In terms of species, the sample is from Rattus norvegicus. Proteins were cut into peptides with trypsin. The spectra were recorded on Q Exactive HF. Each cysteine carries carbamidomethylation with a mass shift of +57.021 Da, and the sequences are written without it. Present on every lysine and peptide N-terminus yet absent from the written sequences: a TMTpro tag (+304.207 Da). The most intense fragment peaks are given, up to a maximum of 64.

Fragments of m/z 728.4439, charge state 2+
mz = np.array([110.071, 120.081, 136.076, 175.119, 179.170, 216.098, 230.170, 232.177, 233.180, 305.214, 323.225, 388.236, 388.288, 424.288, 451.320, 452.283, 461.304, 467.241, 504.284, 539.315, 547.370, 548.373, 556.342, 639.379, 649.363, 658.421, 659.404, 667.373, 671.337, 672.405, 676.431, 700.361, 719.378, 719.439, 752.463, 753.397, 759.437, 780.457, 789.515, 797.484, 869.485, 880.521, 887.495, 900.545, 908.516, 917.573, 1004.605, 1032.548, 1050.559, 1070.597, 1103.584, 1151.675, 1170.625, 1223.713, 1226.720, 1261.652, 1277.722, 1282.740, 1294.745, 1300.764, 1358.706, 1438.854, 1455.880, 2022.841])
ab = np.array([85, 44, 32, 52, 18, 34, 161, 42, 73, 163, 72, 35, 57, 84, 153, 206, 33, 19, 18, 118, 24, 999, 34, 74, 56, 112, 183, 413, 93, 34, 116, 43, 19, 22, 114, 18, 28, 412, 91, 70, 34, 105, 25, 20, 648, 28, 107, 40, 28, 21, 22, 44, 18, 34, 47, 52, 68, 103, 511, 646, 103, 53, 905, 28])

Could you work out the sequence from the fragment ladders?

The precursor has m/z 728.4439 and charge 2+, which gives a neutral mass of 1454.873 Da.

The y ladder begins at 19.018 (water plus a proton) and is read from the C-terminus:
y1 451.320: +432.302 = K(+304.21)
y2 548.373: +97.053 = P
y3 676.431: +128.058 = Q
y4 789.515: +113.084 = L/I
y5 917.573: +128.058 = Q
y6 1004.605: +87.032 = S
How far from the last y ion to MH+? 451.28 = F with the terminal +304.21

b-ion ladder, read starting at the N-terminus, from a single proton (1.007):
b1 452.283: +451.276 = F with the terminal +304.21
b2 539.315: +87.032 = S
b3 667.373: +128.058 = Q
b4 780.457: +113.084 = L/I
b5 908.516: +128.059 = Q
Remainder from the last b ion to MH+ minus water: 529.35 = a mass that would fit K(+304.21) + P

The matched peptide reads FSQIQPK and has a calculated mass of 1454.874 Da. Telling L from I takes more than these masses.

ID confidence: 99%
Interpreted peaks:
y1 451.320
y2 548.373
y3 676.431
y4 789.515
y5 917.573
y6 1004.605
b1 452.283
b2 539.315
b3 667.373
b4 780.457
b5 908.516
y3-H2O 658.421
y3-NH3 659.404
y5-NH3 900.545
b3-H2O 649.363
a1 424.288
a3 639.379
a4 752.463
a5 880.521
parent-H2O++ 719.439
parent 1455.880
internal SQ 216.098
imm(F) 120.081
whole tag 305.214